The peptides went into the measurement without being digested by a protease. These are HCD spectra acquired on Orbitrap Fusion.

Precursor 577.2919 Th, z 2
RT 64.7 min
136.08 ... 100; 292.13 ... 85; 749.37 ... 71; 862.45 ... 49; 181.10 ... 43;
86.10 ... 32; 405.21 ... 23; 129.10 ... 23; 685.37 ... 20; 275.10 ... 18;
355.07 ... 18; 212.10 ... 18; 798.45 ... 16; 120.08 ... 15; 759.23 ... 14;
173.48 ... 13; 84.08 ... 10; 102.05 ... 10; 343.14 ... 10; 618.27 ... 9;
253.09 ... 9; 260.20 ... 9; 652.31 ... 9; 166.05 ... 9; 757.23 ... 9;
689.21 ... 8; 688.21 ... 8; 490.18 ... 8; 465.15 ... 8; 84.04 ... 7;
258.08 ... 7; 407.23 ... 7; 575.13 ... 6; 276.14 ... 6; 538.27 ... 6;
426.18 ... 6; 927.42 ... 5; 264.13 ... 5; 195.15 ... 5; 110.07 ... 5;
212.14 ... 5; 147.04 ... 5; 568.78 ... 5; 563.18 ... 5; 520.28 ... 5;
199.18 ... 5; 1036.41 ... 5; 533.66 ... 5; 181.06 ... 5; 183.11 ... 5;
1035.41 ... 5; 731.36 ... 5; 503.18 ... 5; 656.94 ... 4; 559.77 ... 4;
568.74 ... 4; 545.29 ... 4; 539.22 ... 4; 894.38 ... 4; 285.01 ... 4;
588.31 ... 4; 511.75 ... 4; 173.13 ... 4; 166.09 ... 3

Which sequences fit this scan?
#1 YQLPNMM[Oxidation]KL: 0.95

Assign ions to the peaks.
84.04: Imm-Q-NH3
84.08: Imm-K-NH3
86.10: Imm-L/I
136.08: Imm-Y
212.10: PN internal
260.20: y2
264.13: a2
275.10: b2-NH3
276.14: M[Oxidation]K internal
292.13: b2
343.14: PNM internal
405.21: b3
407.23: y3
490.18: PNMM[Oxidation] internal
511.75: b8²⁺
538.27: y4
545.29: precursor-CH4SO²⁺
568.78: precursor-NH3²⁺
588.31: y5-CH4SO
618.27: PNMM[Oxidation]K internal
685.37: y6-CH4SO
749.37: y6
798.45: y7-CH4SO
862.45: y7
894.38: b7

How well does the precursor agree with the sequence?
Theoretical m/z 577.2908; mass error +1.8 ppm.